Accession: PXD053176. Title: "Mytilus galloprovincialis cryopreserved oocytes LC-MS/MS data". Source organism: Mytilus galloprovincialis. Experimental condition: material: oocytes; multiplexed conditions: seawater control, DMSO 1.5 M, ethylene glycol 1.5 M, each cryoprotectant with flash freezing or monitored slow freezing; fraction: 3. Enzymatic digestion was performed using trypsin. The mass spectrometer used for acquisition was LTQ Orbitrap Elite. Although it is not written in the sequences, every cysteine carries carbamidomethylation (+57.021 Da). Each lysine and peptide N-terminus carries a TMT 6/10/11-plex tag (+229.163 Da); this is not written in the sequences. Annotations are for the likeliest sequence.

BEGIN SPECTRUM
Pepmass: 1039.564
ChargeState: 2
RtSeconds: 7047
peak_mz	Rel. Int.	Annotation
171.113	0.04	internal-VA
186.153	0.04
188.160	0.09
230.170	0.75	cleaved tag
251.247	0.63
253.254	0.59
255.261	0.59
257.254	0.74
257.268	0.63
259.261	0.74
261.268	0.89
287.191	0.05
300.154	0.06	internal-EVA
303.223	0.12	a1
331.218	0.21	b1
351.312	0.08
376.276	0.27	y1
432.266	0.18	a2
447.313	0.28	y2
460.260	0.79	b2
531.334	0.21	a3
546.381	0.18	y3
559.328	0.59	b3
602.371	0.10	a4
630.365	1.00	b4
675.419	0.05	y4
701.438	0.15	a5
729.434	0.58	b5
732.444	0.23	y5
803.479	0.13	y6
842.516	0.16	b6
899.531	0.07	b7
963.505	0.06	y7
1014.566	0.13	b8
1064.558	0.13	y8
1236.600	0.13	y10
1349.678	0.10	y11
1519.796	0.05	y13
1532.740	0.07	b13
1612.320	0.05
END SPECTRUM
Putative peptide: TEVAVLGDTCAGEVAK
Probability correct: 99%
Competing matches: none close
Modified residues: only the fixed ones | Molecular formula: C83[13C]8H154N20[15N]2O30S | Monoisotopic mass: 2077.1131 Da | Intensity explained: 57% | Bonds covered: 15 of 15 | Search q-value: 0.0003 | Neutral mass: 2077.113 Da | Order not fixed by the main ion series: none